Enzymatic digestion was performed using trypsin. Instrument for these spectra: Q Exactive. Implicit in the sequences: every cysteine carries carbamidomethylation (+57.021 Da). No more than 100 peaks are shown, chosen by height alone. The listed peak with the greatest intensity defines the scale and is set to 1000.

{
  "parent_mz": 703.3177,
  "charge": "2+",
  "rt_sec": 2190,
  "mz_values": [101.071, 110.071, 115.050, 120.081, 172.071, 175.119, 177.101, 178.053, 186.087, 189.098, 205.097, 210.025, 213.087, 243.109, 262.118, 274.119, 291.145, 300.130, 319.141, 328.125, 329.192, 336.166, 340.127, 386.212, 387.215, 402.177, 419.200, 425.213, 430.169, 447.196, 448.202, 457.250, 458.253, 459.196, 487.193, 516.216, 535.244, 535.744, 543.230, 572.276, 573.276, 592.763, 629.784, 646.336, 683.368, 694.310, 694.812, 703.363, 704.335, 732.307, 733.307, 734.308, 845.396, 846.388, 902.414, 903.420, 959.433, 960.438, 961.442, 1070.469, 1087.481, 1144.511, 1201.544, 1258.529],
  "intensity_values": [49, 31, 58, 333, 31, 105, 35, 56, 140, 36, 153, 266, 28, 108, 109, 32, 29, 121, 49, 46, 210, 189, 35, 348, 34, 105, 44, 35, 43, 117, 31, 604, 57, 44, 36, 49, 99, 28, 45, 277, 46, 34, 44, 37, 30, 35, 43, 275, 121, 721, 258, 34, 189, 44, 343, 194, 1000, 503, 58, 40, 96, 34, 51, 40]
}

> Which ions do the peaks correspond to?
101.07 imm Q
115.05 internal GG
120.08 imm F
172.07 internal GGG
175.12 y1
177.10 a2
186.09 internal GQ
205.10 b2
243.11 internal GGQ
262.12 b3
274.12 internal IC
291.15 a4
300.13 internal GGGQ
319.14 b4
329.19 y3
386.21 y4
387.22 y4 isotope
419.20 a5
430.17 b5-NH3
447.20 b5
448.20 b5 isotope
457.25 y5
458.25 y5 isotope
487.19 b6-NH3
535.24 y11-H2O^2+
535.74 y11-H2O^2+ isotope
543.23 b7-H2O
572.28 y6
573.28 y6 isotope
592.76 y13-NH3^2+
629.78 y14^2+
694.31 precursor-H2O^2+
694.81 precursor-NH3^2+
732.31 y7
733.31 y7 isotope
734.31 y7 2nd isotope
845.40 y8
902.41 y9
903.42 y9 isotope
959.43 y10
960.44 y10 isotope
961.44 y10 2nd isotope
1070.47 y11-NH3
1087.48 y11
1144.51 y12
1201.54 y13

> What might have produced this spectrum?
FGGGQGGICDAGPGR - 99%

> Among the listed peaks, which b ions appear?
b2, b3, b4 and b5.

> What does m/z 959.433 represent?
m/z 959.433 is identified as y10, representing the last 10 residues (GGICDAGPGR), charge 1+.

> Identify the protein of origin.
Penicillin binding protein (RAM_45425, A0A9R0UE55), residues 657 to 671.